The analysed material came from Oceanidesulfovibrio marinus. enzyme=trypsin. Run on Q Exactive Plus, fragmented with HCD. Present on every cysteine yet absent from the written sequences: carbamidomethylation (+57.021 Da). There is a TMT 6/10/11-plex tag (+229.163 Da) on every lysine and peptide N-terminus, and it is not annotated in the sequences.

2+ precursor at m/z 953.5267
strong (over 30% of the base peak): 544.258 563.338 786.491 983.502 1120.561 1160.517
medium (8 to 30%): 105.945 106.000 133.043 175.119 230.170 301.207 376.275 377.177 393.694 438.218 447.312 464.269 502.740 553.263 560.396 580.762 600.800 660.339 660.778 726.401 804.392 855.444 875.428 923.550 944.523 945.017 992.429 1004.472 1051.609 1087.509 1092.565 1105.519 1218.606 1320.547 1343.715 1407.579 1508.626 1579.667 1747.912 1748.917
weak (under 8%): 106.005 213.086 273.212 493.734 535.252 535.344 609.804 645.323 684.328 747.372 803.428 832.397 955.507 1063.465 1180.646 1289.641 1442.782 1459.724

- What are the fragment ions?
  whole tag (230.170), a_1 (273.212), b_1 (301.207), y_1 (376.275), y_2 (447.312), b_2 (464.269), a_3 (535.344), y_3 (560.396), b_3 (563.338), b_8-NH3++ (600.800), b_4 (726.401), y_5 (786.491), y_11++ (803.428), b_5 (855.444), y_6 (923.550), precursor-H2O++ (944.523), precursor-NH3++ (945.017), a_6 (955.507), b_6 (983.502), y_7 (1051.609), a_7 (1092.565), b_7 (1120.561), y_8 (1180.646), y_9 (1343.715), y_10 (1442.782)

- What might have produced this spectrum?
  AYVYEQHPELAK - high

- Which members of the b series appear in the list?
  b1, b2, b3, b4, b5, b6 and b7.

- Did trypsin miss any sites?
  Missed cleavages: none.

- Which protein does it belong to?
  Uncharacterized protein (DQK91_02315, A0A6P1ZLU3), residues 55 to 66.